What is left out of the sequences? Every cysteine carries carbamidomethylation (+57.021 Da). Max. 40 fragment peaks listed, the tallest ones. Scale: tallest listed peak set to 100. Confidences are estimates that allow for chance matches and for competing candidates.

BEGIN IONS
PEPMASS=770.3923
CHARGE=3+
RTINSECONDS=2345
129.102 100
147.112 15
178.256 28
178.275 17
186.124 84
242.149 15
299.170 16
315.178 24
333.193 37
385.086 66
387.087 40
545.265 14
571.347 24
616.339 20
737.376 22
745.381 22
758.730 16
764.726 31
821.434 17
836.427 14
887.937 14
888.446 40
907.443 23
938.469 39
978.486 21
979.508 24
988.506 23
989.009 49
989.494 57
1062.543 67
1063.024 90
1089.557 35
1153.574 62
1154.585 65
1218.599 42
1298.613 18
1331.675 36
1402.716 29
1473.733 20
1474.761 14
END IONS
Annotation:
147.112  y1
616.339  y6
745.381  y7
988.506  y9
1089.557  y10
1218.599  y11
1331.675  y12
1402.716  y13
1473.733  y14
737.376  y14(2+)
887.937  y17(2+)
938.469  y18(2+)
989.009  y19(2+)
1062.543  y20(2+)
186.124  b2
333.193  b3
836.427  b8
907.443  b9
978.486  b10
989.494  b19(2+)
129.102  y1-H2O
315.178  b3-H2O
764.726  parent-NH3(3+)
242.149  VAA internal
Top hit: GKFTTSDVAAIETDKEGVQNAK
Match confidence: firm
Share of listed intensity explained: 60%; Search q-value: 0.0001; Protein: Hexokinase-1 (Hk1, P17710); Organism: Mus musculus

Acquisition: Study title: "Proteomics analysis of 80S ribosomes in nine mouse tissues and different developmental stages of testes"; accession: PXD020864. The sample derives from Mus musculus. The study profiles the protein composition of 80S monosomes purified from nine adult mouse tissues to look for tissue-specific ribosome heterogeneity. It also profiles testes at 1, 2, 3 and 4 weeks after birth to follow ribosome composition during testis development. Experimental condition: material: brain; time: adult; extract: 80S ribosome (monosome) proteins. Digest: trypsin. Fragmentation by HCD; spectra measured on Orbitrap Fusion Lumos.